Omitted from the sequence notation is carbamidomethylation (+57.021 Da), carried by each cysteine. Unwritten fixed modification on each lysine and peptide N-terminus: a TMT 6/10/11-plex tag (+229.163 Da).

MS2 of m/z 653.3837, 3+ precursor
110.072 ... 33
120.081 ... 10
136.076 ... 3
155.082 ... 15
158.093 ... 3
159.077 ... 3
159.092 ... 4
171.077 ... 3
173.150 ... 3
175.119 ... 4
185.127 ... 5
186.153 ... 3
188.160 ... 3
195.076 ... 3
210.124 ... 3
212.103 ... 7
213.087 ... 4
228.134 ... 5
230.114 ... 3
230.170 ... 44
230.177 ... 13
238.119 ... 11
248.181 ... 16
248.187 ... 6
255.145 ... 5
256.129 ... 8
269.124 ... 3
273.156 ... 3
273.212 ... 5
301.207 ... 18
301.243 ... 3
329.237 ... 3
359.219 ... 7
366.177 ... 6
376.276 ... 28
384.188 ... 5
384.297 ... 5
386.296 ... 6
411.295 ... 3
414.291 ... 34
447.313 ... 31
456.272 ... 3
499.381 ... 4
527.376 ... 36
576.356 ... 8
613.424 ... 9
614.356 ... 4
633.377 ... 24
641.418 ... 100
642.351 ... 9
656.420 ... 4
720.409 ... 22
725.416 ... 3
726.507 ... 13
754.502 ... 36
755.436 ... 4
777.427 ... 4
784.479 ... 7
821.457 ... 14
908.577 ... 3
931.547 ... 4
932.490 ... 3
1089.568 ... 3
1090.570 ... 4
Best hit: ALLNLPGTQTSGEAK - high, 99%
Elemental formula: C80[13C]8H150N20[15N]2O27; Calculated mass: 1957.1250 Da; Precursor mass error: +2.2 ppm; Bond coverage: 12 of 14; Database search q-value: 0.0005; Observed mass: 1957.129 Da; Order taken from the database: P6-G7, T8-Q9
Annotated peaks: 376.276 = y1 +K, 447.313 = y2 +A, 576.356 = y3 +E, 633.377 = y4 +G, 720.409 = y5 +S, 821.457 = y6 +T, 301.207 = b1 +A, 414.291 = b2 +L, 527.376 = b3 +L, 641.418 = b4 +N, 754.502 = b5 +L, 908.577 = b7 +PG, 932.490 = y7-NH3, 1089.568 = y9-H2O, 273.212 = a1, 386.296 = a2, 499.381 = a3, 613.424 = a4, 726.507 = a5, 155.082 = int(PG), 159.077 = int(GT), 212.103 = int(TQ-H2O), 228.134 = int(LN), 230.114 = int(TQ), 238.119 = int(PGT-H2O), 256.129 = int(PGT), 384.188 = int(PGTQ), 230.170 = intact tag

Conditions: organism=Homo sapiens. Conditions of this sample: run type: fraction series; material: cells; fraction: 6. The sample was digested using trypsin. Note that the data were acquired on Q Exactive HF with HCD fragmentation.